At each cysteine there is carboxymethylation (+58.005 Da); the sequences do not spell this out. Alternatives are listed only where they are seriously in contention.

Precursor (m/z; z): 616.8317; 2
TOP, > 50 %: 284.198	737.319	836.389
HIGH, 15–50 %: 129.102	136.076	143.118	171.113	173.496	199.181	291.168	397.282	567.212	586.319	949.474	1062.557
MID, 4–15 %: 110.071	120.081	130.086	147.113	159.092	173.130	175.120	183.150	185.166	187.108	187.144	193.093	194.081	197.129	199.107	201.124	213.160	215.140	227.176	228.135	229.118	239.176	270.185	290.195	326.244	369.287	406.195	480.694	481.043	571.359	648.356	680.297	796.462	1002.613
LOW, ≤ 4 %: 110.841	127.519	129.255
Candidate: AVLLVGLCDSGK, probability 99%
Monoisotopic mass: 1231.6482 Da; Error: +0.5 ppm; Share of listed intensity explained: 74%; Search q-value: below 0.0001; Protein match: Signal recognition particle receptor subunit beta (SRPRB, Q9Y5M8); Protein's organism: Homo sapiens; Neutral mass: 1231.649 Da; Order not fixed by the main ion series: A1-V2, S10-G11
Peak identities:
147.113: y(1)
291.168: y(3)
406.195: y(4)
567.212: y(5)
680.297: y(6)
737.319: y(7)
836.389: y(8)
949.474: y(9)
1062.557: y(10)
171.113: b(2)
284.198: b(3)
397.282: b(4)
129.102: y(1)-H2O
130.086: y(1)-NH3
187.108: y(2)-NH3
143.118: a(2)
369.287: a(4)
185.166: internal VL-CO
199.181: internal LL-CO
213.160: internal VL
227.176: internal LL
270.185: internal LVG
326.244: internal VLL

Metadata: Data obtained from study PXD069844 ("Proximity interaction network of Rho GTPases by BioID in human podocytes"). Species: Homo sapiens. Sample details: material: immortalized podocytes, streptavidin pulldown; treatment: BioID bait Cdc42; genotype: wild type. The enzyme used for digestion was trypsin. Mass spectrometer: Orbitrap Fusion.